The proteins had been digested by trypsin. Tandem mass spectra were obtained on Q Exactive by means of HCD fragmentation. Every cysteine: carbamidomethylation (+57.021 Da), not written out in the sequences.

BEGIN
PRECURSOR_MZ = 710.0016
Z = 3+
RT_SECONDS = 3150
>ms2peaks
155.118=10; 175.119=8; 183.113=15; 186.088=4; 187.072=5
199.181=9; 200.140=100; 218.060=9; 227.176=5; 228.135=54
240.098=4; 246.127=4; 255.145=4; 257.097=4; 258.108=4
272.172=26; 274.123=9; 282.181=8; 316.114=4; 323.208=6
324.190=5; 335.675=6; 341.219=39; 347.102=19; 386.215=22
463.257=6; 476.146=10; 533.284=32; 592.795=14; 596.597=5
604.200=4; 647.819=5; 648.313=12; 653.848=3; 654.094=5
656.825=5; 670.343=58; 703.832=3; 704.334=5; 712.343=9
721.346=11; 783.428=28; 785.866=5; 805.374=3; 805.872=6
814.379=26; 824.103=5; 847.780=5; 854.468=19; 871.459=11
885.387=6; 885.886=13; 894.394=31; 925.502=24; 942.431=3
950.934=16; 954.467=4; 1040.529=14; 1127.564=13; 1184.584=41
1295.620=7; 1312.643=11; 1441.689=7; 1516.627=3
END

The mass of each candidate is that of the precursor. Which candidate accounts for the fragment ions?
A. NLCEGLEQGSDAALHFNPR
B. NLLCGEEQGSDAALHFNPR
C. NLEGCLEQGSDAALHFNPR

(B)

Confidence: 0.99
Fragment matches:
y1 175.119
y2 272.172
y3 386.215
y4 533.284
y5 670.343
y5(2+) 335.675
y6 783.428
y7 854.468
y8 925.502
y8(2+) 463.257
y9 1040.529
y10 1127.564
y11 1184.584
y11(2+) 592.795
y12 1312.643
y12(2+) 656.825
y13 1441.689
y13(2+) 721.346
y14(2+) 785.866
y15(2+) 814.379
y16(2+) 894.394
y16(3+) 596.597
y17(2+) 950.934
b2 228.135
b3 341.219
y2-17 255.145
y12-17 1295.620
y12-18(2+) 647.819
y12-17(2+) 648.313
y13-18(2+) 712.343
y15-18(2+) 805.374
y15-17(2+) 805.872
y16-18(2+) 885.387
y16-17(2+) 885.886
y17-17(2+) 942.431
b3-18 323.208
b3-17 324.190
a2 200.140
int QG 186.088
int GE 187.072
int LL-28 199.181
int CG 218.060
int LL 227.176
int EQ-18 240.098
int LC-28 246.127
int EQ 258.108
int LC 274.123
int GEE 316.114
int CGE 347.102
int CGEE 476.146